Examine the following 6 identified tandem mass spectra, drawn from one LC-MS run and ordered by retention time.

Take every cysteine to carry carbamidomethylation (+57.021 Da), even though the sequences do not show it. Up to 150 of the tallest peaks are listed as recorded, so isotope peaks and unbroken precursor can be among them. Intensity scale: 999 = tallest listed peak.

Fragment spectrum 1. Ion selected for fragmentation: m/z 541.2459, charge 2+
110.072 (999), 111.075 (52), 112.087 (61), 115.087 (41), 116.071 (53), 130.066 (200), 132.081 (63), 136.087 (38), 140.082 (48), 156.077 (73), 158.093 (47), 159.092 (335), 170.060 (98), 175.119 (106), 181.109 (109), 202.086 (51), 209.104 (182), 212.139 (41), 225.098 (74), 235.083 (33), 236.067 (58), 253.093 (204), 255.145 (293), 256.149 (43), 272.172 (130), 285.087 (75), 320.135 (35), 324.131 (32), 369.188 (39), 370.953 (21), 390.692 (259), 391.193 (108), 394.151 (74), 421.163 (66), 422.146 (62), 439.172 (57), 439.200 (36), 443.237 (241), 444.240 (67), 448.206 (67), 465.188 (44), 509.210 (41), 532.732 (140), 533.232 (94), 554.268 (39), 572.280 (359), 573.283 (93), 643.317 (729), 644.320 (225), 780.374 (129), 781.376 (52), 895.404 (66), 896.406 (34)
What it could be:
1. WDHAEGNPR 0.99
Protein: Collagen alpha-1(XII) chain (Col12a1, Q60847)
Organism: Mus musculus
Neutral mass: 1080.477 Da
Peak labels:
110.072 → imm(H)
111.075 → imm(H) isotope
112.087 → imm(R-NH3)
158.093 → y1-NH3
159.092 → imm(W)
175.119 → y1
181.109 → internal-HA-CO
209.104 → internal-HA
225.098 → internal-DH-CO
253.093 → internal-DH
255.145 → y2-NH3
256.149 → y2-NH3 isotope
272.172 → y2
324.131 → internal-DHA
369.188 → y3-NH3
390.692 → y7++
391.193 → y7++ isotope
421.163 → b3-H2O
439.172 → b3
439.200 → y8-H2O++
443.237 → y4
444.240 → y4 isotope
448.206 → y8++
532.732 → p-NH3++
533.232 → p-NH3++ isotope
554.268 → y5-H2O
572.280 → y5
573.283 → y5 isotope
643.317 → y6
644.320 → y6 isotope
780.374 → y7
781.376 → y7 isotope
895.404 → y8
896.406 → y8 isotope

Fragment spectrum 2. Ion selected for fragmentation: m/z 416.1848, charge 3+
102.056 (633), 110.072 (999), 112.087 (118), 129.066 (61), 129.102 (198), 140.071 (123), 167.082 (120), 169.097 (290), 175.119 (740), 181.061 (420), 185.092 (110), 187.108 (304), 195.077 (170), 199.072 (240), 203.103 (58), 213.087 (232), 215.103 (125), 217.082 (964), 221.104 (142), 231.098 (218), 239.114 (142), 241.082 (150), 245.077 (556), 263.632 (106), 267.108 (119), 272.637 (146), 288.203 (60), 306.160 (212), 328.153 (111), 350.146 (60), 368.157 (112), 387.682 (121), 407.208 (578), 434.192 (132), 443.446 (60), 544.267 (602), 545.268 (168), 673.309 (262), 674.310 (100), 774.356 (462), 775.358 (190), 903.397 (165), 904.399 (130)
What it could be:
1. VDEETEHTMR 0.99
Protein: Collagen alpha-1(XII) chain (Col12a1, Q60847)
Organism: Mus musculus
Neutral mass: 1245.533 Da
Peak labels:
102.056 → imm(E)
110.072 → imm(H)
112.087 → imm(R-NH3)
175.119 → y1
187.108 → a2
203.103 → internal-ET-CO
213.087 → internal-ET-H2O
215.103 → b2
217.082 → internal-DE-CO
221.104 → internal-HT-H2O
231.098 → internal-ET
239.114 → internal-HT
245.077 → internal-DE
263.632 → y4-H2O++
267.108 → internal-EH
272.637 → y4++
306.160 → y2
328.153 → y5-H2O++
350.146 → internal-TEH-H2O
368.157 → internal-TEH
387.682 → y6++
407.208 → y3
544.267 → y4
545.268 → y4 isotope
673.309 → y5
674.310 → y5 isotope
774.356 → y6
775.358 → y6 isotope
903.397 → y7
904.399 → y7 isotope

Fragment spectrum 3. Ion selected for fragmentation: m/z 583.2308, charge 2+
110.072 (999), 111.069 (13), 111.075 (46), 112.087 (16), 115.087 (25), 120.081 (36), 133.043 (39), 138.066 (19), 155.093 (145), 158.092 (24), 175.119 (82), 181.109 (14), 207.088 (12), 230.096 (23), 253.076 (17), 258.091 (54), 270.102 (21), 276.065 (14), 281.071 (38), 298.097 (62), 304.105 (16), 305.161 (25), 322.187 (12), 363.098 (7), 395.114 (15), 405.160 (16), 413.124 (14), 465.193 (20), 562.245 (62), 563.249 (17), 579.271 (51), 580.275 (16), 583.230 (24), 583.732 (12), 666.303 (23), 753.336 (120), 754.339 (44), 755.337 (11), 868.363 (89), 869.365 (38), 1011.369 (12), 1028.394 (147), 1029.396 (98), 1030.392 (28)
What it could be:
1. HCDSSPCFR 0.99
Protein: Thrombospondin-4 (Thbs4, Q9Z1T2)
Organism: Mus musculus
Neutral mass: 1164.447 Da
Peak labels:
110.072 → imm(H)
111.075 → imm(H) isotope
112.087 → imm(R-NH3)
120.081 → imm(F)
133.043 → imm(C(cam))
158.092 → y1-NH3
175.119 → y1
230.096 → internal-PC-CO
258.091 → internal-PC
270.102 → a2
276.065 → internal-CD
298.097 → b2
305.161 → y2-NH3
322.187 → y2
363.098 → internal-CDS
395.114 → b3-H2O
405.160 → internal-PCF
413.124 → b3
465.193 → y3-NH3
562.245 → y4-NH3
563.249 → y4-NH3 isotope
579.271 → y4
580.275 → y4 isotope
583.230 → p++
583.732 → p++ isotope
666.303 → y5
753.336 → y6
754.339 → y6 isotope
755.337 → y6 2nd isotope
868.363 → y7
869.365 → y7 isotope
1011.369 → y8-NH3
1028.394 → y8
1029.396 → y8 isotope
1030.392 → y8 2nd isotope

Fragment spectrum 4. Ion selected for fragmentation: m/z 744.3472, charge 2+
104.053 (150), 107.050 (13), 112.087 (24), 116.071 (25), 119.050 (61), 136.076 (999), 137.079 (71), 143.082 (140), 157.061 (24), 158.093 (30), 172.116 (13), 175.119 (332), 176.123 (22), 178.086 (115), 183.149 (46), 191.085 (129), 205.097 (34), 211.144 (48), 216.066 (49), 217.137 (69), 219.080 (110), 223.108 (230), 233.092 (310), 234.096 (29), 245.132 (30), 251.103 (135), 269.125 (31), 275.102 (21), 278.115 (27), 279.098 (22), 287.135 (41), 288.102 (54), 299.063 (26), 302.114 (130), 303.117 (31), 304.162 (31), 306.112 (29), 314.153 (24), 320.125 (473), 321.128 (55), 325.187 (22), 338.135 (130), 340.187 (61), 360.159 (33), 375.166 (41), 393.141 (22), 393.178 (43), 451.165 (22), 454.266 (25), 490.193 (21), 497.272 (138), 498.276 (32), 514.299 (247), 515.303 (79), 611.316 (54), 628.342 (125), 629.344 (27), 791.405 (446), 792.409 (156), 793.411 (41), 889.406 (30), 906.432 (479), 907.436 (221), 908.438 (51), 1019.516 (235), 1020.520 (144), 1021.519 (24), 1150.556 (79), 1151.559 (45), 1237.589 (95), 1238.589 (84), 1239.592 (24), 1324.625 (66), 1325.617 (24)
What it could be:
1. YSSMIDYNPLER 0.99
Neutral mass: 1486.680 Da
Peak labels:
104.053 → imm(M)
112.087 → imm(R-NH3)
136.076 → imm(Y)
137.079 → imm(Y) isotope
158.093 → y1-NH3
175.119 → y1
176.123 → y1 isotope
183.149 → internal-PL-CO
191.085 → internal-SM-CO
211.144 → internal-PL
217.137 → internal-MI-CO
219.080 → internal-SM
223.108 → a2
233.092 → b2-H2O
234.096 → b2-H2O isotope
245.132 → internal-MI
251.103 → b2
278.115 → internal-YN
279.098 → internal-DY
287.135 → y2-NH3
288.102 → internal-SSM-H2O
304.162 → y2
306.112 → internal-SSM
320.125 → b3-H2O
321.128 → b3-H2O isotope
325.187 → internal-NPL
338.135 → b3
340.187 → internal-PLE
360.159 → internal-MID
375.166 → internal-YNP
393.141 → internal-DYN
451.165 → b4-H2O
490.193 → internal-DYNP
497.272 → y4-NH3
498.276 → y4-NH3 isotope
514.299 → y4
515.303 → y4 isotope
611.316 → y5-NH3
628.342 → y5
629.344 → y5 isotope
791.405 → y6
792.409 → y6 isotope
793.411 → y6 2nd isotope
889.406 → y7-NH3
906.432 → y7
907.436 → y7 isotope
908.438 → y7 2nd isotope
1019.516 → y8
1020.520 → y8 isotope
1021.519 → y8 2nd isotope
1150.556 → y9
1151.559 → y9 isotope
1237.589 → y10
1238.589 → y10 isotope
1239.592 → y10 2nd isotope
1324.625 → y11
1325.617 → y11 isotope

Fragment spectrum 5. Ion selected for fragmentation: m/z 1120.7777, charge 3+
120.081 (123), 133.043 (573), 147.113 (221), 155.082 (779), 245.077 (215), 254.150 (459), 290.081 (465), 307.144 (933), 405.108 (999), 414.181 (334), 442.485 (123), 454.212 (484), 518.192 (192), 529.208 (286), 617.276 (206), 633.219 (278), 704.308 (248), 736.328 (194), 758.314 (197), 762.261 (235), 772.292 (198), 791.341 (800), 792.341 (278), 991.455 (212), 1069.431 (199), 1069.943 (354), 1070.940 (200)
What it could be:
1. CEDIDECSTIPGVCDGGECTNTVSSYFCK 0.90
Protein: Fibrillin-1 (Fbn1, Q61554)
Organism: Mus musculus
Neutral mass: 3359.311 Da
Peak labels:
120.081 → imm(F)
133.043 → a1
147.113 → y1
155.082 → internal-PG
245.077 → internal-ED
254.150 → internal-PGV
290.081 → b2
307.144 → y2
405.108 → b3
414.181 → internal-PGVC
454.212 → y3
518.192 → b4
529.208 → internal-PGVCD
617.276 → y4
633.219 → b5
704.308 → y5
762.261 → b6
791.341 → y6
792.341 → y6 isotope
991.455 → y8
1069.431 → y19++

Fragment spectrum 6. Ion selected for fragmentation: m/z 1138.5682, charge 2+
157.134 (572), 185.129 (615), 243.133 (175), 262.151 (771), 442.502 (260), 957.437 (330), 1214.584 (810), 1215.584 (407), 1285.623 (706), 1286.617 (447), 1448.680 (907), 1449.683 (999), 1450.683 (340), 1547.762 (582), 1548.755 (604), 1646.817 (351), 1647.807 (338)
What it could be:
1. ALESTGAVVYAGSLYFQGAESR 0.90
Neutral mass: 2275.122 Da
Peak labels:
157.134 → a2
185.129 → b2
243.133 → internal-LE
262.151 → y2
957.437 → y8
1214.584 → y11
1215.584 → y11 isotope
1285.623 → y12
1286.617 → y12 isotope
1448.680 → y13
1449.683 → y13 isotope
1450.683 → y13 2nd isotope
1547.762 → y14
1548.755 → y14 isotope
1646.817 → y15
1647.807 → y15 isotope

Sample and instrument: The biological material was derived from Mus musculus. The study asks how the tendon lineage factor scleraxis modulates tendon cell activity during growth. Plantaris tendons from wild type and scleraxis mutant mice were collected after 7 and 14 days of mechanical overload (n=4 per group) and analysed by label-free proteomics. The sample: material: plantaris tendon; genotype: scleraxis mutant; treatment: mechanical overload; time: 14 days overload; extract: 4 M guanidine-HCl soluble fraction. Proteolysis was carried out with trypsin. These spectra were measured on Q Exactive.